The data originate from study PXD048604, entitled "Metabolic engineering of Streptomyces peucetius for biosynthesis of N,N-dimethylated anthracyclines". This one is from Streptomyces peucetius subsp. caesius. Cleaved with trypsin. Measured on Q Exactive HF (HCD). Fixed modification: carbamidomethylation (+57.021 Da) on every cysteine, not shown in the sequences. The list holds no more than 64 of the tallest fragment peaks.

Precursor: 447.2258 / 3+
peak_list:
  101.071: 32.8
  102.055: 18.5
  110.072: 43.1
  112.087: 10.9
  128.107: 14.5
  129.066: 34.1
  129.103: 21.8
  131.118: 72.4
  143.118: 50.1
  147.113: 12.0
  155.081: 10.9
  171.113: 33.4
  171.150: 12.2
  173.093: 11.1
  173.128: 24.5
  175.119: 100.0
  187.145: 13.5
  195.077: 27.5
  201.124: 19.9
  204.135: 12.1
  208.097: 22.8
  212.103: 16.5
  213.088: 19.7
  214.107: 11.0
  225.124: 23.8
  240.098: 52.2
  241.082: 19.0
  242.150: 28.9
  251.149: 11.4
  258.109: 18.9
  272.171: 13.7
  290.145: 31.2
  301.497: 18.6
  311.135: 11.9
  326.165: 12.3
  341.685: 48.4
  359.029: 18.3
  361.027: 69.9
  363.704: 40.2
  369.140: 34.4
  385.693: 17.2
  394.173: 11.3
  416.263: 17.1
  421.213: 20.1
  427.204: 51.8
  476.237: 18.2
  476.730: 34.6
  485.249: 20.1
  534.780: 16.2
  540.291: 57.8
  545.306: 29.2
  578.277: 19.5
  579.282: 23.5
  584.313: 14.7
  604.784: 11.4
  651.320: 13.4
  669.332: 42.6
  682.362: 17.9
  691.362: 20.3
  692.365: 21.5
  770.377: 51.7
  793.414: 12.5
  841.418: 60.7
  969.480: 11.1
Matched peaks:
| m/z | ion |
|---|---|
| 101.071 | immonium Q |
| 102.055 | immonium E |
| 110.072 | immonium H |
| 112.087 | immonium R-NH3 |
| 175.119 | y1 |
| 214.107 | y3 2+ |
| 225.124 | b2-NH3 |
| 242.150 | b2 |
| 290.145 | y2 |
| 326.165 | y5-H2O 2+ |
| 385.693 | y6 2+ |
| 421.213 | y7 2+ |
| 427.204 | y3 |
| 476.237 | y8-H2O 2+ |
| 476.730 | y8-NH3 2+ |
| 485.249 | y8 2+ |
| 540.291 | y4 |
| 604.784 | y10-H2O 2+ |
| 651.320 | y5-H2O |
| 669.332 | y5 |
| 770.377 | y6 |
| 841.418 | y7 |
| 969.480 | y8 |
Candidate sequences:
1. LQEQATELHDR, very strong
Matched intensity: 42%
Bonds covered: 9 of 10